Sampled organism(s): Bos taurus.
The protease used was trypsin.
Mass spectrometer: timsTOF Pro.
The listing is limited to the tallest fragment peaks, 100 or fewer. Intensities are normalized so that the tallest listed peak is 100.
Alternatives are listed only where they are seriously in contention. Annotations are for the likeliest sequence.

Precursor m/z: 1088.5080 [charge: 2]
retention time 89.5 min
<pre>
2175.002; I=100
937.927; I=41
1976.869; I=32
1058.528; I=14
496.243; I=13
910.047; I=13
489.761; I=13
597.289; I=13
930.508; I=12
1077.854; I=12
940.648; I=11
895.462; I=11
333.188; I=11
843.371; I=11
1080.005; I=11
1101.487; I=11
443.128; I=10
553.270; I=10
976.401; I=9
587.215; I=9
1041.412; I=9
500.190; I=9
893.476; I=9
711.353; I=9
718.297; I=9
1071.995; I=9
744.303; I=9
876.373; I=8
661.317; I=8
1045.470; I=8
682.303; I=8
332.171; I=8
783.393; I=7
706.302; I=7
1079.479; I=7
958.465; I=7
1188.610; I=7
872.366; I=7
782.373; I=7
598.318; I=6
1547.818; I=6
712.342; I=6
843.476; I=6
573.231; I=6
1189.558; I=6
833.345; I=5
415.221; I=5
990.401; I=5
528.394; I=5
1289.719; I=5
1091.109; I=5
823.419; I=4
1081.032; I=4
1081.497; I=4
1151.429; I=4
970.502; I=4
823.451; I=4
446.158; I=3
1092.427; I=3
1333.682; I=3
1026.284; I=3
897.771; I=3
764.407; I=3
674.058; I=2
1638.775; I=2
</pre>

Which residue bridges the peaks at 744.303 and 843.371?
The observed gap, 99.068, agrees with the residue mass of valine (V), 99.068.

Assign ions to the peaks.
333.188 (y3), 496.243 (y4), 597.289 (y5), 711.353 (y6), 744.303 (b7), 782.373 (y7), 843.371 (b8), 895.462 (y8), 937.927 (y16++), 1058.528 (y9), 1080.005 (precursor-NH3++), 1101.487 (b10-NH3)

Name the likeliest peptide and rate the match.
SLTPDDDVFQYLANTYASR
Probability correct: 0.99

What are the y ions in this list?
y3, y4, y5, y6, y7, y8, y9 and y16.